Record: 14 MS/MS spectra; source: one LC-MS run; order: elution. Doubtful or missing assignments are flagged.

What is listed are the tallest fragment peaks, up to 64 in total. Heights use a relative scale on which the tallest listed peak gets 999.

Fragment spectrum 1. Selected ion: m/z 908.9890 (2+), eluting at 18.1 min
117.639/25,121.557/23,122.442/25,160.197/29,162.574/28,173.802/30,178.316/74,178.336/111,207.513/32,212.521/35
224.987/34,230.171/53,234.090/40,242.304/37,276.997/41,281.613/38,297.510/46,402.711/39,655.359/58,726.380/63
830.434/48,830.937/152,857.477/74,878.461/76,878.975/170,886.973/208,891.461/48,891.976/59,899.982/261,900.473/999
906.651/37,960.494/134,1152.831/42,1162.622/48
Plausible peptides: {"[+229.1629]-GQAGASRPHAPGTPAGR": "toss-up"}
Matched peaks: 230.17 is cleaved tag | 655.36 is y7 | 726.38 is y8 | 857.48 is b7 | 899.98 is prec-H2O++ | 900.47 is prec-NH3++ | 960.49 is y10 | 1162.62 is b10

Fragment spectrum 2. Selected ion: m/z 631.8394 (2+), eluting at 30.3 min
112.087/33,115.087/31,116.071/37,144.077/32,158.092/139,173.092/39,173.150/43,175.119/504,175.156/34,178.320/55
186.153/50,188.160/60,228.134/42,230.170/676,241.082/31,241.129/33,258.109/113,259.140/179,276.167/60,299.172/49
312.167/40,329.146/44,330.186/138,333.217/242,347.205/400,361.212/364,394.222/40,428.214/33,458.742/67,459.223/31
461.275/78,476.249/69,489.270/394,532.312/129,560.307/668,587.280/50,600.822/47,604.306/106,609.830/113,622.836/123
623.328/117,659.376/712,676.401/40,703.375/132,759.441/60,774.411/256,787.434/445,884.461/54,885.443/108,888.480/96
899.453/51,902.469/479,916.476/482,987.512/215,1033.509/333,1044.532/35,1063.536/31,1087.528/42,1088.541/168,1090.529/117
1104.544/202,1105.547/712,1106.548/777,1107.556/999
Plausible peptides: {"[+229.1629]-MQAVQEATR": "near certain"}
Formula: C49[13C]4H92N15[15N]O17S; Explained intensity: 64%
Matched peaks: 112.09 is imm(R-NH3) | 158.09 is y1-NH3 | 173.09 is internal-AT | 175.12 is y1 | 228.13 is internal-VQ | 230.17 is cleaved tag | 258.11 is internal-QE | 259.14 is y2-NH3 | 276.17 is y2 | 299.17 is internal-QAV | 329.15 is internal-QEA | 333.22 is a1 | 347.21 is y3 | 361.21 is b1 | 428.21 is internal-AVQE | 459.22 is y4-NH3 | 461.28 is a2 | 476.25 is y4 | 489.27 is b2 | 532.31 is a3 | 560.31 is b3 | 587.28 is y5-NH3 | 604.31 is y5 | 622.84 is prec-H2O++ | 623.33 is prec-NH3++ | 659.38 is b4 | 703.38 is y6 | 759.44 is a5 | 774.41 is y7 | 787.43 is b5 | 884.46 is y8-H2O | 885.44 is y8-NH3 | 888.48 is a6 | 899.45 is b6-NH3 | 902.47 is y8 | 916.48 is b6 | 987.51 is b7

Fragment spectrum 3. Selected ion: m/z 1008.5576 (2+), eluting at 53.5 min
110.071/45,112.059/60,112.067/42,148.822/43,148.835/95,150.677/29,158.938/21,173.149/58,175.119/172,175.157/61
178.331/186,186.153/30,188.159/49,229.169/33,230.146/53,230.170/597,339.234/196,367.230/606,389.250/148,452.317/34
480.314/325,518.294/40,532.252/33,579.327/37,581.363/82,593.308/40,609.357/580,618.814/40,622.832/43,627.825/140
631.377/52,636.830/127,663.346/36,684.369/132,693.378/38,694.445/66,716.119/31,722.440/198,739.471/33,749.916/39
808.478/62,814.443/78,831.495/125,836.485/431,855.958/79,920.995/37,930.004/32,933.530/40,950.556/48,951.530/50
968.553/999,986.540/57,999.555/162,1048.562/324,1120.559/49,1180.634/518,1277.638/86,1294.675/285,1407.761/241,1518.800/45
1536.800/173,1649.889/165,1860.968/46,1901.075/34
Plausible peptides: {"[+229.1629]-HLEINPDHSIIETLR": "near certain"}
Formula: C86[13C]4H147N24[15N]O27; Explained intensity: 84%
Matched peaks: 110.07 is imm(H) | 175.12 is y1 | 230.17 is cleaved tag | 339.23 is a1 | 367.23 is b1 | 389.25 is y3 | 452.32 is a2 | 480.31 is b2 | 518.29 is y4 | 581.36 is a3 | 609.36 is b3 | 627.83 is b9-H2O++ | 631.38 is y5 | 636.83 is b9++ | 663.35 is internal-PDHSII | 684.37 is b10-H2O++ | 693.38 is b10++ | 694.45 is a4 | 722.44 is b4 | 749.92 is b11++ | 814.44 is b12++ | 831.50 is y7 | 836.49 is b5 | 855.96 is b13-H2O++ | 933.53 is b6 | 951.53 is y8-NH3 | 968.55 is y8 | 999.56 is prec-H2O++ | 1048.56 is b7 | 1180.63 is y10 | 1277.64 is y11-NH3 | 1294.68 is y11 | 1407.76 is y12 | 1518.80 is y13-H2O | 1536.80 is y13 | 1649.89 is y14

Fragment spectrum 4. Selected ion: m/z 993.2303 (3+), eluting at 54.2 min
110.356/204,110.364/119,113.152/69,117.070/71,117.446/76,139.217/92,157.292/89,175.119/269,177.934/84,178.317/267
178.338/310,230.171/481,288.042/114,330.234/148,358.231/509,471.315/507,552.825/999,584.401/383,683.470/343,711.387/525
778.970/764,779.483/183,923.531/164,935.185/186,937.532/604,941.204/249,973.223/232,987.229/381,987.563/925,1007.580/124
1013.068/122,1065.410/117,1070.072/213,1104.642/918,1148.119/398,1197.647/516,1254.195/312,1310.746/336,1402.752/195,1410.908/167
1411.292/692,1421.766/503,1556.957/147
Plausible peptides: {"[+229.1629]-QLIVGVNK[+229.1629]MDSTEPPYSQK[+229.1629]R": "very likely"}
Formula: C123[13C]12H224N31[15N]3O38S; Explained intensity: 72%
Matched peaks: 175.12 is y1 | 230.17 is cleaved tag | 330.23 is a1 | 358.23 is b1 | 471.32 is b2 | 552.83 is y7++ | 584.40 is b3 | 683.47 is b4 | 711.39 is y10++ | 778.97 is b10++ | 937.53 is b13++ | 987.23 is prec-H2O+++ | 987.56 is prec-NH3+++ | 1007.58 is y6 | 1070.07 is y14++ | 1104.64 is y7 | 1148.12 is y16++ | 1197.65 is y17++ | 1254.20 is y18++ | 1310.75 is y19++ | 1421.77 is y10

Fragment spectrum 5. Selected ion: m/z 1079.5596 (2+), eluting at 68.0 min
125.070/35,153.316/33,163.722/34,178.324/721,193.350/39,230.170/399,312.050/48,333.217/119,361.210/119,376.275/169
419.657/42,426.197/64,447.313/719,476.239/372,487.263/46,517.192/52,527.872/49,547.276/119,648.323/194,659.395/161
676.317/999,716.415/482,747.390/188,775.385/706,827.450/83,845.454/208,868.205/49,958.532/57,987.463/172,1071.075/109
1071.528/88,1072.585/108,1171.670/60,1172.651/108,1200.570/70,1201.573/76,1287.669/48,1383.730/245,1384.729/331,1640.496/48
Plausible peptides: {"[+229.1629]-MDAEVPDVNIEGPDAK[+229.1629]": "near certain"}
Formula: C87[13C]8H154N20[15N]2O32S; Explained intensity: 79%
Matched peaks: 230.17 is cleaved tag | 333.22 is a1 | 361.21 is b1 | 376.28 is y1 | 426.20 is internal-PDVN | 447.31 is y2 | 476.24 is b2 | 547.28 is b3 | 648.32 is a4 | 659.40 is y4 | 676.32 is b4 | 716.42 is y5 | 747.39 is a5 | 775.39 is b5 | 827.45 is y6-H2O | 845.45 is y6 | 958.53 is y7 | 987.46 is b7 | 1072.59 is y8 | 1200.57 is b9 | 1201.57 is b9 iso1 | 1383.73 is y11 | 1384.73 is y11 iso1

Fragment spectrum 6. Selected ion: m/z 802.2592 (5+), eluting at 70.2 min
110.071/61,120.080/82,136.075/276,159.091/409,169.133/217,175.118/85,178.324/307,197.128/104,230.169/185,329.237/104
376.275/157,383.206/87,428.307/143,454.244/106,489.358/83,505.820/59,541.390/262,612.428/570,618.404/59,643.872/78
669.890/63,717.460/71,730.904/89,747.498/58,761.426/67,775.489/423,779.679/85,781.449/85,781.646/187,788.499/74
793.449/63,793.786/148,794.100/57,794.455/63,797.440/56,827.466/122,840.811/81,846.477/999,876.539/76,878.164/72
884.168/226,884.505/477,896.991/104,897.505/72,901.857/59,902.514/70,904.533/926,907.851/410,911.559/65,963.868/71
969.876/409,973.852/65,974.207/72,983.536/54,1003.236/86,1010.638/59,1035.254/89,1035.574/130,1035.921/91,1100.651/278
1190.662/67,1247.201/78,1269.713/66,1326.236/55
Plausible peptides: {"[+229.1629]-VVLAYEPVWAIGTGK[+229.1629]TATPQQAQEVHEK[+229.1629]LR": "near certain"}
Formula: C174[13C]12H299N44[15N]3O50; Explained intensity: 73%
Matched peaks: 110.07 is imm(H) | 136.08 is imm(Y) | 159.09 is imm(W) | 169.13 is internal-PV-CO | 175.12 is y1 | 197.13 is internal-PV | 230.17 is cleaved tag | 329.24 is b1 | 383.21 is internal-PVW | 428.31 is b2 | 454.24 is internal-PVWA | 505.82 is y6++ | 541.39 is b3 | 612.43 is b4 | 669.89 is y9++ | 747.50 is a5 | 775.49 is b5 | 793.79 is y17+++ | 827.47 is y18+++ | 846.48 is y12++ | 876.54 is a6 | 884.17 is y20+++ | 884.51 is y20+++ iso1 | 896.99 is y13++ | 904.53 is b6 | 907.85 is y21+++ | 911.56 is y5 | 969.88 is y22+++ | 1010.64 is y6 | 1035.25 is y24+++ | 1100.65 is b8 | 1326.24 is b21-H2O++

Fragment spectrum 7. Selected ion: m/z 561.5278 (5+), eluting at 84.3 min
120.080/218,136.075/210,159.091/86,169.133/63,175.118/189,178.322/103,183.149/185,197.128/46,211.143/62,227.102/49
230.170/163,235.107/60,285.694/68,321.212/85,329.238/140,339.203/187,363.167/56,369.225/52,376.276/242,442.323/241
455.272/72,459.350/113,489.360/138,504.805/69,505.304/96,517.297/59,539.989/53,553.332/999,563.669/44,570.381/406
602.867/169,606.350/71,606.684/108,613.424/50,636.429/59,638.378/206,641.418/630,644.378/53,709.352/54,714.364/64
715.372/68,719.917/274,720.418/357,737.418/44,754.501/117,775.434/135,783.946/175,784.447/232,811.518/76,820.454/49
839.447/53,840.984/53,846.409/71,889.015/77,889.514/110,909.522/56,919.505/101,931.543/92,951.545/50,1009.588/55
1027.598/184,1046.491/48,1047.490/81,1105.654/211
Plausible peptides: {"[+229.1629]-VLQALGSEPIQYAVPVVK[+229.1629]YDR": "near certain"}
Formula: C124[13C]8H213N29[15N]2O35; Explained intensity: 70%
Matched peaks: 136.08 is imm(Y) | 169.13 is internal-VP-CO | 175.12 is y1 | 183.15 is internal-PI-CO | 197.13 is internal-VP | 211.14 is internal-PI | 227.10 is internal-EP | 230.17 is cleaved tag | 235.11 is internal-YA | 329.24 is b1 | 339.20 is internal-PIQ | 363.17 is internal-QYA | 369.23 is y7+++ | 442.32 is b2 | 455.27 is y5++ | 504.81 is y6++ | 553.33 is y7++ | 570.38 is b3 | 602.87 is y8++ | 613.42 is a4 | 641.42 is b4 | 719.92 is y10++ | 720.42 is y10++ iso1 | 754.50 is b5 | 775.43 is y11-NH3++ | 783.95 is y11++ | 784.45 is y11++ iso1 | 811.52 is b6 | 889.02 is y13++ | 889.51 is y13++ iso1 | 931.54 is internal-PVVK[+229.1629]YD | 1009.59 is b8-H2O | 1027.60 is b8 | 1105.65 is y7

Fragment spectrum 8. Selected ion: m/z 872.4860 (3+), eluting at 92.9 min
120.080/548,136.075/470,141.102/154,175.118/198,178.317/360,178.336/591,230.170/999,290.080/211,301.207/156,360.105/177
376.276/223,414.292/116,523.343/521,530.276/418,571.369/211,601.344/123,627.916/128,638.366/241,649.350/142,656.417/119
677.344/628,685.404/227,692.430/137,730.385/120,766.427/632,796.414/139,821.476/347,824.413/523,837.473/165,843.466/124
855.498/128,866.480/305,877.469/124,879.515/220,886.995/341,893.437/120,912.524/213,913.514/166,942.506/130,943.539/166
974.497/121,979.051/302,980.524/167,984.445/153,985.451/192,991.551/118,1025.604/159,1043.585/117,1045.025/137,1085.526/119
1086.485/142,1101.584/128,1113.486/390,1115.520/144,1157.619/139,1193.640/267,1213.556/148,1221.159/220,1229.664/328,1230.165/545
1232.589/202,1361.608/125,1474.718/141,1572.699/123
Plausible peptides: {"[+229.1629]-ALLEQK[+229.1629]IEEEMLALQNER": "near certain"}
Formula: C108[13C]8H197N27[15N]2O36S; Explained intensity: 31%
Matched peaks: 175.12 is y1 | 230.17 is cleaved tag | 301.21 is b1 | 414.29 is b2 | 571.37 is b6++ | 627.92 is b7++ | 656.42 is b4 | 692.43 is b8++ | 730.39 is y6 | 821.48 is b10++ | 843.47 is y7 | 866.48 is prec-H2O+++ | 887.00 is b11++ | 943.54 is b12++ | 974.50 is y8 | 979.05 is b13++ | 980.52 is y14++ | 1085.53 is y9-H2O | 1101.58 is y16++ | 1221.16 is b17++ | 1232.59 is y10 | 1474.72 is y12

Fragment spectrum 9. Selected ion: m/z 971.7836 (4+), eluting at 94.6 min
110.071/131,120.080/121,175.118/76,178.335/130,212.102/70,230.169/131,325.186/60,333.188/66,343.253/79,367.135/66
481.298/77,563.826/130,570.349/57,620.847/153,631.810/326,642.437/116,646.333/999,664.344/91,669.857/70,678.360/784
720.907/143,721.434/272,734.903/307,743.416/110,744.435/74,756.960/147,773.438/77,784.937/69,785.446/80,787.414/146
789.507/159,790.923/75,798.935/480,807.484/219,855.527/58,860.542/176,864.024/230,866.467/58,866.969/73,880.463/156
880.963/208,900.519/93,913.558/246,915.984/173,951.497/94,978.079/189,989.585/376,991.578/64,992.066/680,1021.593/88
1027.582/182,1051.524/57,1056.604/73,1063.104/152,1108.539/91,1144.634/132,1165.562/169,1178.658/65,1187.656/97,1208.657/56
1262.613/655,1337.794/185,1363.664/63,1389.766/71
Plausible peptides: {"[+229.1629]-IVSLFAEHNDLQYAAPGGLIGVGTK[+229.1629]IDPTLC[+57.0215]R": "near certain"}
Formula: C169[13C]8H285N43[15N]2O50S; Explained intensity: 58%
Matched peaks: 110.07 is imm(H) | 120.08 is imm(F) | 175.12 is y1 | 212.10 is internal-PGG | 230.17 is cleaved tag | 325.19 is internal-PGGL | 343.25 is b1 | 367.14 is internal-HND | 563.83 is b8++ | 620.85 is b9++ | 642.44 is b4 | 646.33 is y5 | 678.36 is b10++ | 734.90 is b11++ | 773.44 is y12++ | 789.51 is b5 | 798.94 is b12++ | 860.54 is b6 | 880.46 is b13++ | 880.96 is b13++ iso1 | 915.98 is b14++ | 951.50 is b15++ | 989.59 is b7 | 992.07 is y17++ | 1027.58 is y18++ | 1063.10 is y19++ | 1144.63 is y20++ | 1208.66 is y21++ | 1389.77 is y10
Likely also present: [+229.1629]-SGNVAELALK[+229.1629]ATLVESSTSGFTPGGGGSSVSMIASR, charge 4, m/z 971.77; its peaks: 333.19 is y3 | 664.34 is y6 | 787.41 is b6 | 1051.52 is y11 | 1108.54 is y12 | 1165.56 is y13 | 1262.61 is y14 | 1363.66 is y15

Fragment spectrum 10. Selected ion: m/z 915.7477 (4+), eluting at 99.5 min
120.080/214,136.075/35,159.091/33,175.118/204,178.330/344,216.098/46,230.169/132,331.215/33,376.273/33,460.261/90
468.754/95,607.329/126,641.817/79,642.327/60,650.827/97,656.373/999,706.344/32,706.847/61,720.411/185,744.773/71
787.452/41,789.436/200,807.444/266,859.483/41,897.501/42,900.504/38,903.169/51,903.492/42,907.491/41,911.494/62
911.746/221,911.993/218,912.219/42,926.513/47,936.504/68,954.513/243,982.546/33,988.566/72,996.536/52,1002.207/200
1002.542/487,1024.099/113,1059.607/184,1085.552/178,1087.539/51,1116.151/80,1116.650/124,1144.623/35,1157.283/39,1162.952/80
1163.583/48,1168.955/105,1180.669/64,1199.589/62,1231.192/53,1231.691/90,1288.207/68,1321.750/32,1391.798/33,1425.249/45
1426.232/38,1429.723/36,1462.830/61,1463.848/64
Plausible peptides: {"[+229.1629]-TEFLSFMNTELAAFTK[+229.1629]NQK[+229.1629]DPGVLDR": "near certain"}
Formula: C156[13C]12H266N37[15N]3O48S; Explained intensity: 71%
Matched peaks: 120.08 is imm(F) | 175.12 is y1 | 216.10 is internal-NT | 230.17 is cleaved tag | 331.22 is b1 | 460.26 is b2 | 607.33 is b3 | 656.37 is y6 | 720.41 is b4 | 787.45 is y17+++ | 789.44 is b5-H2O | 807.44 is b5 | 911.49 is prec-NH3++++ | 911.75 is prec-NH3++++ iso1 | 911.99 is prec-NH3++++ iso2 | 926.51 is a6 | 936.50 is b6-H2O | 954.51 is b6 | 988.57 is y13++ | 1002.21 is b20+++ | 1002.54 is b20+++ iso1 | 1059.61 is y15++ | 1085.55 is b7 | 1116.15 is y16++ | 1116.65 is y16++ iso1 | 1180.67 is y17++ | 1199.59 is b8 | 1231.19 is y18++ | 1231.69 is y18++ iso1 | 1288.21 is y19++

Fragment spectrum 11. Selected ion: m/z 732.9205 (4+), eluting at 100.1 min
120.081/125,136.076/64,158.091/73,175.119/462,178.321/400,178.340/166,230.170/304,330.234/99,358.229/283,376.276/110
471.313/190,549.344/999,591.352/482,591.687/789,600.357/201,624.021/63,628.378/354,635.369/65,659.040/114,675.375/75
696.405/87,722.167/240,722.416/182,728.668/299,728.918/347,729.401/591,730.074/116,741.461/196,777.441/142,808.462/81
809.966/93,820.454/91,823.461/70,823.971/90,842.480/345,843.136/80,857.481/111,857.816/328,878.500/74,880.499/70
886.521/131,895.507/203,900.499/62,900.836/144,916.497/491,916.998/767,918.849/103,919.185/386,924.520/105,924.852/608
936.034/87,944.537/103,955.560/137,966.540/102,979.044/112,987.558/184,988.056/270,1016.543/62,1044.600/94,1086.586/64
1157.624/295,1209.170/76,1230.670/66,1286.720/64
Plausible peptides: {"[+229.1629]-QLEELLSDMK[+229.1629]ADVTRLPATIAR": "near certain"}
Formula: C122[13C]8H224N32[15N]2O39S; Explained intensity: 67%
Matched peaks: 158.09 is y1-NH3 | 175.12 is y1 | 230.17 is cleaved tag | 330.23 is a1 | 358.23 is b1 | 471.31 is b2 | 549.34 is y10++ | 591.35 is y14+++ | 591.69 is y14+++ iso1 | 600.36 is b3 | 628.38 is y6 | 696.41 is y17+++ | 728.67 is prec-NH3++++ | 728.92 is prec-NH3++++ iso1 | 729.40 is b4 | 730.07 is b15+++ | 741.46 is y7 | 823.46 is b10++ | 842.48 is b5 | 857.48 is b19+++ | 857.82 is y21+++ | 886.52 is y14++ | 916.50 is b12++ | 917.00 is b12++ iso1 | 918.85 is b21+++ | 955.56 is b6 | 979.04 is y16-NH3++ | 987.56 is y16++ | 988.06 is y16++ iso1 | 1016.54 is b14++ | 1157.62 is b8

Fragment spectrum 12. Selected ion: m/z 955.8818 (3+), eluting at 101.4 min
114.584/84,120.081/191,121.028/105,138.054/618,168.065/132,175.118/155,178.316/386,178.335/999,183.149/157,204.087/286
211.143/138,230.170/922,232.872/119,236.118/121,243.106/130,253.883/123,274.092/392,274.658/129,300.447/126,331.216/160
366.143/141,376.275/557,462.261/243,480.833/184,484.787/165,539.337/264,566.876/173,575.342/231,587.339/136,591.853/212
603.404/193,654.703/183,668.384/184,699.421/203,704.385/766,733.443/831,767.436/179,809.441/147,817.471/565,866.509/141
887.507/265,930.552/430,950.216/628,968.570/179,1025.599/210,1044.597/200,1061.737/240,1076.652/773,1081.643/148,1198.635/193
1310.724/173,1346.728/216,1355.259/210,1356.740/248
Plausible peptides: {"[+229.1629]-TMLELLNQLDGFEATK[+229.1629]NIK[+229.1629]": "near certain"}
Formula: C120[13C]12H220N27[15N]3O37S; Explained intensity: 42%
Matched peaks: 120.08 is imm(F) | 230.17 is cleaved tag | 331.22 is b1 | 376.28 is y1 | 462.26 is b2 | 480.83 is y4++ | 566.88 is y6++ | 575.34 is b3 | 603.40 is y3 | 704.39 is b4 | 733.44 is y9++ | 817.47 is b5 | 930.55 is b6 | 950.22 is prec-NH3+++ | 1044.60 is b7 | 1081.64 is y15++

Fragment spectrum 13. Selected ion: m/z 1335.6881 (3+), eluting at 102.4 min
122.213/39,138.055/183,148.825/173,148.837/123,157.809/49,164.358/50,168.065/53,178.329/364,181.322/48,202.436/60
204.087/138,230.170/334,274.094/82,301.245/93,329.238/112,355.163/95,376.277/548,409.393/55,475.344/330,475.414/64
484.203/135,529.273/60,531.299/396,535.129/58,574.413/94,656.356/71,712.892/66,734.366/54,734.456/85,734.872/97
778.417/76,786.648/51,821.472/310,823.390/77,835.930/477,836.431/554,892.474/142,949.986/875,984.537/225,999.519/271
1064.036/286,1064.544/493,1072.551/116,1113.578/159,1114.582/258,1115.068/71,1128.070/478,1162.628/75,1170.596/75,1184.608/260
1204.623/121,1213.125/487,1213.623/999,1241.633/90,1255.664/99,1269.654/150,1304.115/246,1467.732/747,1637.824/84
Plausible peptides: {"[+229.1629]-VSDYEMK[+229.1629]LMDLDVEQLGIPEQEYSC[+57.0215]VVK[+229.1629]": "near certain"}
Formula: C168[13C]12H289N36[15N]3O56S3; Explained intensity: 78%
Matched peaks: 230.17 is cleaved tag | 301.25 is a1 | 329.24 is b1 | 355.16 is internal-PEQ | 376.28 is y1 | 475.34 is y2 | 484.20 is internal-PEQE | 531.30 is b3 | 574.41 is y3 | 656.36 is b7++ | 712.89 is b8++ | 734.37 is y10++ | 778.42 is b9++ | 821.47 is y5 | 823.39 is b5 | 835.93 is b10++ | 836.43 is b10++ iso1 | 892.47 is b11++ | 949.99 is b12++ | 984.54 is y6 | 999.52 is b13++ | 1064.04 is b14++ | 1064.54 is b14++ iso1 | 1113.58 is y7 | 1128.07 is b15++ | 1184.61 is b16++ | 1204.62 is b17-NH3++ | 1213.13 is b17++ | 1213.62 is b17++ iso1 | 1241.63 is y8 | 1269.65 is b18++ | 1467.73 is y10 | 1637.82 is y12

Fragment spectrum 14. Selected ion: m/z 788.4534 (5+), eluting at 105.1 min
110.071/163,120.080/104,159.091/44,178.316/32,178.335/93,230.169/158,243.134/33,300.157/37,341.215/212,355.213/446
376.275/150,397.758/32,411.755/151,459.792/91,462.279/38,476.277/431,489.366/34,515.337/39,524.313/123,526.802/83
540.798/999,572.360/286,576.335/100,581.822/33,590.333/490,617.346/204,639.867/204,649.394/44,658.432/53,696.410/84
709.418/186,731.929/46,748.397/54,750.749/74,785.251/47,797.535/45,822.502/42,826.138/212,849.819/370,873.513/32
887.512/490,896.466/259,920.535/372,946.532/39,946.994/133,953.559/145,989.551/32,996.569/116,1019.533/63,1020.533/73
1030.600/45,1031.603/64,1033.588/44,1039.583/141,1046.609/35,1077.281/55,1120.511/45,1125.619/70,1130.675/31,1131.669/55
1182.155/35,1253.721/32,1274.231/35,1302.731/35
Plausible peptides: {"[+229.1629]-ALTGHLEEVVLALLK[+229.1629]TPAQFDADELRAAMK[+229.1629]": "near certain"}
Formula: C169[13C]12H300N41[15N]3O50S; Explained intensity: 83%
Matched peaks: 110.07 is imm(H) | 120.08 is imm(F) | 230.17 is cleaved tag | 243.13 is internal-LE | 355.21 is b5++ | 376.28 is y1 | 411.76 is b6++ | 459.79 is y6++ | 476.28 is b7++ | 515.34 is b3 | 524.31 is y7++ | 540.80 is b8++ | 572.36 is b4 | 581.82 is y8++ | 590.33 is b9++ | 617.35 is y9++ | 639.87 is b10++ | 649.39 is y4 | 696.41 is b11++ | 709.42 is b5 | 731.93 is b12++ | 748.40 is y11++ | 750.75 is y16+++ | 822.50 is b6 | 826.14 is y18+++ | 849.82 is y19+++ | 887.51 is y20+++ | 896.47 is y14++ | 920.54 is y21+++ | 946.99 is y15++ | 953.56 is y22+++ | 996.57 is y23+++ | 1030.60 is y7-NH3 | 1039.58 is y24+++ | 1077.28 is y25+++ | 1125.62 is y16++ | 1182.16 is y17++ | 1274.23 is y19++

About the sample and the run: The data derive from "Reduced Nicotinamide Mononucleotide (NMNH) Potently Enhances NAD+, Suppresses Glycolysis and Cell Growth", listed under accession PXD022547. The sample was obtained from Homo sapiens. Sample conditions: material: cultured cells. Digested with trypsin. Tandem mass spectra were obtained on Orbitrap Fusion Lumos by means of HCD fragmentation.